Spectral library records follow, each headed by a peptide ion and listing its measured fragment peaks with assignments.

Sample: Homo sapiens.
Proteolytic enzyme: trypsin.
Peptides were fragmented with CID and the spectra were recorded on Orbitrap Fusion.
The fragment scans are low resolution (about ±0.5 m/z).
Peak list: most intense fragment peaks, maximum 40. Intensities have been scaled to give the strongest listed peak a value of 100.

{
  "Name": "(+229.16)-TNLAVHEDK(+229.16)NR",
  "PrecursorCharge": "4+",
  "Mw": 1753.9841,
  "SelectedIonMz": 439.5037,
  "ms2": [[175.21, 2, "y1"], [279.93, 3], [315.44, 11, "b4++"], [323.92, 17, "y3++"], [331.36, 2, "b1"], [337.79, 3], [343.41, 58, "y6+++"], [370.67, 2], [376.40, 21, "y7+++"], [381.89, 12], [400.11, 8], [407.66, 6], [411.68, 3], [417.79, 5], [419.23, 9], [421.29, 3], [422.18, 2], [423.35, 6], [424.59, 5], [427.32, 3, "b2-H2O"], [428.50, 5], [430.75, 14], [433.52, 3, "b6++"], [445.80, 39, "y5++"], [497.92, 3, "b7++"], [505.92, 5], [513.35, 2], [514.66, 100, "y6++"], [527.92, 9, "b10+++"], [533.75, 12], [555.31, 14], [558.38, 31, "b3"], [559.59, 7], [563.98, 100, "y7++"], [599.55, 24, "y8++"], [604.54, 3], [628.51, 3, "y3-H2O"], [629.35, 26, "b4"], [630.33, 7, "b4 isotope"], [728.63, 17, "b5"]]
}
Certainty: 99%

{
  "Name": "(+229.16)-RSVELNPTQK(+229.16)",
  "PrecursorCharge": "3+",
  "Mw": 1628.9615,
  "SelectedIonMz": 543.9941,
  "ms2": [[329.33, 12], [342.91, 10], [351.70, 57, "y4++ or b4++"], [376.35, 31, "y1"], [408.08, 15, "b5++"], [450.93, 14], [456.44, 47], [465.02, 87, "b6++"], [472.81, 34], [487.30, 11, "y2-NH3"], [499.43, 10], [504.41, 48, "y2"], [505.52, 11, "y2 isotope"], [506.39, 11], [508.40, 72], [511.06, 9], [511.99, 100], [513.56, 26, "b7++"], [522.38, 13], [526.20, 15], [529.42, 27], [532.48, 38], [534.68, 18], [535.50, 10], [538.10, 42, "precursor-H2O+++"], [555.06, 12], [564.10, 26, "b8++"], [605.36, 22, "y3"], [615.39, 9], [628.00, 21, "b9++"], [684.37, 15, "b4-NH3 or y4-H2O"], [701.06, 13], [702.51, 68, "y4"], [728.27, 13], [736.93, 51], [738.45, 20], [757.28, 9], [758.44, 19], [928.27, 28], [929.36, 17]]
}
Certainty: 99%

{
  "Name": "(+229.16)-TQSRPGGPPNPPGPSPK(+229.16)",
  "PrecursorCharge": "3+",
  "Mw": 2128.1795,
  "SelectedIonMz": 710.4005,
  "ms2": [[376.35, 8, "y1"], [454.98, 41, "y7++"], [473.34, 32, "y2"], [505.66, 7, "b8++"], [508.31, 7], [509.33, 18], [528.08, 13], [584.47, 11], [593.30, 28], [597.50, 13], [602.98, 15], [611.52, 43, "b10++"], [623.27, 41], [648.40, 16], [657.13, 15], [659.99, 23, "b11++"], [666.35, 18, "y12++"], [678.56, 29], [680.28, 18], [682.28, 100], [683.67, 15], [688.75, 25], [690.37, 10], [692.52, 40], [695.28, 8], [698.76, 22], [701.44, 23], [736.88, 8, "b13++"], [793.10, 12], [811.34, 19, "y6"], [829.06, 17, "b15++"], [899.89, 8, "y16++"], [908.59, 28, "y7"], [921.46, 13], [945.34, 20], [978.05, 8], [986.26, 44], [987.90, 55], [1221.36, 18], [1222.30, 7]]
}
Certainty: 99%